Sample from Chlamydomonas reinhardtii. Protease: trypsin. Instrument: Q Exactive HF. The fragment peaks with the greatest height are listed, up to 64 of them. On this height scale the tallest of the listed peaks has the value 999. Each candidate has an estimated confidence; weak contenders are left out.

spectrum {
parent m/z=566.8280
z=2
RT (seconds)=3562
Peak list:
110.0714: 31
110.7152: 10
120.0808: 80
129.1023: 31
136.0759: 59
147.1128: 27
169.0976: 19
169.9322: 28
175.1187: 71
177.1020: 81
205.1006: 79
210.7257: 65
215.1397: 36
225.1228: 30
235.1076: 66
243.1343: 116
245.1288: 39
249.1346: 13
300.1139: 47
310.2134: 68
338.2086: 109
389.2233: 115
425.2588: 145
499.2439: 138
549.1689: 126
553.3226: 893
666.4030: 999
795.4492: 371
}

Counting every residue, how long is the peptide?
It contains 10 residues.

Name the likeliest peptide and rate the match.
[Gln->pyro-Glu]-QLLELGAHIR
ID confidence: very strong

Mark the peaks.
175.1187 → y1
425.2588 → y3
553.3226 → y5
666.4030 → y6
795.4492 → y7
225.1228 → b2
338.2086 → b3
389.2233 → y7-H2O++
310.2134 → a3
215.1397 → int. LE-CO
243.1343 → int. LE
110.0714 → Imm-H

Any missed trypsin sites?
None present.